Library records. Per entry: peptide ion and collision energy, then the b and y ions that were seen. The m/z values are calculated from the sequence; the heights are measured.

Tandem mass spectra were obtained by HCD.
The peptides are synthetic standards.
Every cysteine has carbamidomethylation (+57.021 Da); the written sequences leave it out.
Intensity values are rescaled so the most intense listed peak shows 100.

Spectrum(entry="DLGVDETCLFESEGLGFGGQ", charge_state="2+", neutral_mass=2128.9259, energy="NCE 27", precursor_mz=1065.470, Mz=[465.209,261.119,635.315,147.076,408.188,851.389,1003.440,204.098,980.432,1150.509,286.140,1127.500,730.325,1279.551,578.293,890.356,764.357,385.208], i=[100,86,63,61,55,40,35,34,34,30,30,23,23,10,10,9,9,7], ann=["y(5)","y(3)","y(7)","y(1)","y(4)","y(9)","b(9)","y(2)","y(10)","b(10)","b(3)","y(11)","b(7)","b(11)","y(6)","b(8)","y(8)","b(4)"])

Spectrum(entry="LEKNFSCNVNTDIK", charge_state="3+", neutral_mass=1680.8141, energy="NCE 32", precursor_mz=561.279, Mz=[147.113,590.314,260.197,803.426,689.383,243.134,476.271,720.351,993.446,879.403,711.820,719.372,1050.488,963.456,375.224,632.340,371.229,1197.557,599.282,485.272], i=[100,81,66,35,32,31,29,26,15,15,15,14,14,14,12,8,6,6,6,6], ann=["y(1)","y(5)","y(2)","y(7)","y(6)","b(2)","y(4)","y(12)++","b(8)","b(7)","b(12)++","b(6)","y(9)","y(8)","y(3)","b(5)","b(3)","y(10)","y(10)++","b(4)"])

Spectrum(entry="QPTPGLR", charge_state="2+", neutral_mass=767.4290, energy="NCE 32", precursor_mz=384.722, Mz=[442.277,221.642,543.325,175.119,345.224,272.166,288.203,640.378,226.119,320.692,594.325], i=[100,58,48,40,36,8,7,5,2,1,1], ann=["y(4)","y(4)++","y(5)","y(1)","y(3)","y(5)++","y(2)","y(6)","b(2)","y(6)++","b(6)"])

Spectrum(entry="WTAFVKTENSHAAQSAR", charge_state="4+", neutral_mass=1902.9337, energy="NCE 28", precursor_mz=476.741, Mz=[573.292,586.276,539.609,650.324,603.321,532.284,515.930,699.858,461.247,535.752,773.392,651.317,433.885,466.908,333.188,577.281,175.119,370.694,414.210,288.134,740.380,1171.545,391.187], i=[100,70,70,54,46,44,35,30,25,15,14,14,13,13,12,10,10,9,9,8,5,3,2], ann=["y(16)+++","y(11)++","y(15)+++","y(12)++","y(6)","y(5)","y(14)+++","y(13)++","y(4)","y(10)++","y(14)++","b(11)++","y(12)+++","y(13)+++","y(3)","b(16)+++","y(1)","y(7)++","y(8)++","b(2)","y(7)","y(11)","y(11)+++"])

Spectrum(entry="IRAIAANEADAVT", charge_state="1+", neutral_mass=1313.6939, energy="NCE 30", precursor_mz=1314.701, Mz=[1025.537,1195.643,839.473,1096.575,710.431,270.192,596.388,525.351,910.510,454.314], i=[100,14,13,4,3,3,2,2,2,2], ann=["b(10)","b(12)","b(8)","b(11)","b(7)","b(2)","b(6)","b(5)","b(9)","b(4)"])

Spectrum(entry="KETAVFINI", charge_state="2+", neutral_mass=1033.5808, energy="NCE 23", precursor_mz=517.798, Mz=[789.451,676.366,246.145,529.298,903.493,132.102,506.297,395.229,359.229,452.250,430.230,338.687,258.145,359.193,605.366], i=[100,94,91,67,51,28,23,16,10,10,6,6,3,2,1], ann=["b(7)","b(6)","y(2)","b(5)","b(8)","y(1)","y(4)","b(7)++","y(3)","b(8)++","b(4)","b(6)++","b(2)","b(3)","y(5)"])

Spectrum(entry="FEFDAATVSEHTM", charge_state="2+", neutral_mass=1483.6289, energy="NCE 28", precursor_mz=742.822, Mz=[277.118,804.356,1208.525,875.393,604.240,946.430,1061.457,703.308,388.165,424.187,539.214,150.058,610.251,517.208,251.106,681.288], i=[100,47,47,41,38,32,30,24,18,11,10,8,8,8,6,5], ann=["b(2)","y(7)","y(11)","y(8)","y(5)","y(9)","y(10)","y(6)","y(3)","b(3)","b(4)","y(1)","b(5)","y(4)","y(2)","b(6)"])